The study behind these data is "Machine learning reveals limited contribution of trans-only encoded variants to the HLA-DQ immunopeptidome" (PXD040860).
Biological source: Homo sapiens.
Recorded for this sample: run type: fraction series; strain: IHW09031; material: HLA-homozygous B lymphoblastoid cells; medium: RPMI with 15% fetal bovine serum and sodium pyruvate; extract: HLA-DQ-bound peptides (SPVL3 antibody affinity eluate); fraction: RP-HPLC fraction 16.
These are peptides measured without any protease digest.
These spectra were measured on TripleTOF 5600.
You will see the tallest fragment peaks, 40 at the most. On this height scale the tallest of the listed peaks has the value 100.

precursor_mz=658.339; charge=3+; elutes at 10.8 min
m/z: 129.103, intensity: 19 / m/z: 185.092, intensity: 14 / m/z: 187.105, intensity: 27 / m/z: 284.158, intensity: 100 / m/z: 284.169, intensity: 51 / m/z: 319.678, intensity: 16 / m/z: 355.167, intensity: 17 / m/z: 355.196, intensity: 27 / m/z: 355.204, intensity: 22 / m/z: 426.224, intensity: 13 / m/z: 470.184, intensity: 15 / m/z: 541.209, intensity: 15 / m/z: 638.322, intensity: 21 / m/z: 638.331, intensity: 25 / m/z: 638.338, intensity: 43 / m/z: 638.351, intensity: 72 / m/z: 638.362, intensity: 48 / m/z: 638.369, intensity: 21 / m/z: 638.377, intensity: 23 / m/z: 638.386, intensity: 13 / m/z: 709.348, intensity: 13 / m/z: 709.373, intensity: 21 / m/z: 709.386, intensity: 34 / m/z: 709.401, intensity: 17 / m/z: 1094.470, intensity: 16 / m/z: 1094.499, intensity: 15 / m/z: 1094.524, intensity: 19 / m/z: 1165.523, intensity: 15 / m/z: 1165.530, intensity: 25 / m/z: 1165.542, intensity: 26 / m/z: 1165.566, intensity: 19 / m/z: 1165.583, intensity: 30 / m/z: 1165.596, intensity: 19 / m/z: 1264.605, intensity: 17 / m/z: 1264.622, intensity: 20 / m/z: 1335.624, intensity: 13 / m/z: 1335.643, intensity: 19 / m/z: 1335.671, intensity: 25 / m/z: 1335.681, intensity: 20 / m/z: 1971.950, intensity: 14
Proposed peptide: DPQEAKPQEAAVAPEKPPA
Conf.: probable, 90%
Elemental formula: C86H137N23O30 | Monoisotopic mass: 1971.9902 Da | Protein match: Myristoylated alanine-rich C-kinase substrate (MARCKS, P29966) | Residues: 233-251 | Protein's organism: Homo sapiens
Peak labels: 185.09 a2+; 187.11 y2+; 284.16 y3+; 319.68 y6++; 355.20 y7++; 470.18 b4+; 541.21 b5+; 638.35 y6+; 709.39 y7+; 1094.50 b10+; 1165.54 b11+; 1264.62 b12+; 1335.64 b13+